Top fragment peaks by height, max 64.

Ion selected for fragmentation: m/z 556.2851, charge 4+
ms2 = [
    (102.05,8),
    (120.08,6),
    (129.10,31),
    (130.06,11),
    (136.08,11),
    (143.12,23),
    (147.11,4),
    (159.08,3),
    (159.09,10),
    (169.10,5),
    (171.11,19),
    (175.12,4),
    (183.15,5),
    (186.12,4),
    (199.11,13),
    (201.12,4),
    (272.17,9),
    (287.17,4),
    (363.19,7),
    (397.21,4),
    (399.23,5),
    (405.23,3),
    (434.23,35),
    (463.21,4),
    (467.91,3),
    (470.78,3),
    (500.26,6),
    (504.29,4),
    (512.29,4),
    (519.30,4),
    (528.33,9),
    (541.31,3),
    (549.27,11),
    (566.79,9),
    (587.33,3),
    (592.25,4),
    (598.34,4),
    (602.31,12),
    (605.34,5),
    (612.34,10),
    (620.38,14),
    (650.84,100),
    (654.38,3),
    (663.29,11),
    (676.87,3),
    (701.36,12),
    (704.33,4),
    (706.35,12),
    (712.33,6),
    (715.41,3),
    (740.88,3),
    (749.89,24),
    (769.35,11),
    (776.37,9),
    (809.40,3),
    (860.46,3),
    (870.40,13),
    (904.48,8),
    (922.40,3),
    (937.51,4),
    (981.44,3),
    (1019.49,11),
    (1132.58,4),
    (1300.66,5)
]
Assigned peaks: 147.11 y1 | 363.19 y3 | 549.27 y4 | 712.33 y5 | 769.35 y6 | 870.40 y7 | 159.08 b2 | 287.17 b3 | 612.34 b6 | 470.78 b9^2+ | 519.30 b10^2+ | 676.87 b12^2+ | 129.10 y1-H2O | 981.44 y8-H2O | 102.05 immonium E | 136.08 immonium Y | 159.09 immonium W
Matches:
  TGKPVEKLSPWETGYWSEK - 0.99
Modifications: none; Molecular formula: C103H152N24O31; Precursor error: +2.6 ppm; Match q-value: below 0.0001; Source protein: oligopeptidase A (Amuc_2167, B2UPU6); Organism: Akkermansia muciniphila
Further peaks fit a co-eluting peptide: GIPTPAIDKLAEQGCR, 3+, precursor 556.96. Ions: 171.11 b2 | 175.12 y1 | 463.21 y4 | 663.29 y6 | 776.37 y7 | 1019.49 y9 | 1132.58 y10 | 1300.66 y12

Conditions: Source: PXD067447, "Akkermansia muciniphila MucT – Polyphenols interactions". Source organism: Akkermansia muciniphila ATCC BAA-835. The sample: strain: MucT (ATCC BAA-835); material: cells; medium: basal medium; treatment: vehicle control; time: 21 h. Enzymatic digestion was performed using trypsin. Precursors were fragmented using HCD; instrument: Orbitrap Exploris 480.